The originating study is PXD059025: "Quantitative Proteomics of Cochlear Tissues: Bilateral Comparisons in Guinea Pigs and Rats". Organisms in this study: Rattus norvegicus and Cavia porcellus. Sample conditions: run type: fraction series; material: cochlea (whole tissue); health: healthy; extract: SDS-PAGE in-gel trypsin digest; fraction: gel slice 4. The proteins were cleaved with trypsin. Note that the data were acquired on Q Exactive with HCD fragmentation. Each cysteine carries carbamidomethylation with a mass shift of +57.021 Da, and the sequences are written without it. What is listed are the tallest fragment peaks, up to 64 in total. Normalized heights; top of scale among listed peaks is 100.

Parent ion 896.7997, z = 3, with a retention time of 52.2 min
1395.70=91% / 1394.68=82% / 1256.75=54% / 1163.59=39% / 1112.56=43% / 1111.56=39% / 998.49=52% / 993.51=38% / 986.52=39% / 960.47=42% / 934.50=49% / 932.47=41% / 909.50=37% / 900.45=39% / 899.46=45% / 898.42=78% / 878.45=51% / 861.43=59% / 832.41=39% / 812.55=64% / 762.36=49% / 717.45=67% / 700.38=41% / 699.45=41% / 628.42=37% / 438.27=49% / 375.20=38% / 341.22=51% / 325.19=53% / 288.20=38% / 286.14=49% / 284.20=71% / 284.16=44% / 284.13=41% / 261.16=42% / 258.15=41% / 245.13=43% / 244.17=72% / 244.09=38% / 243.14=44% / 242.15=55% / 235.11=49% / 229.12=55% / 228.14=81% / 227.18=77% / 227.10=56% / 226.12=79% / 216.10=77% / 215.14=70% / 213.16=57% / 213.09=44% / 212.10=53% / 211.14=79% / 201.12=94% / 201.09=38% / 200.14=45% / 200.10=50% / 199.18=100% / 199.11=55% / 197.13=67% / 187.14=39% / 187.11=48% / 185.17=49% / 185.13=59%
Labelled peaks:
762.36	y6
861.43	y7
998.49	y8
1111.56	y9
1394.68	y12
187.11	b2
1112.56	b19-H2O++
Possible identities:
- VSVTCLIINFFPADIHVEWASNR (high, 90%)
Modifications: only the fixed ones
Chemical formula: C123H186N32O34S
Intensity explained: 11%
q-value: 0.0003
Protein's organism: Cavia porcellus
Measured neutral mass: 2687.377 Da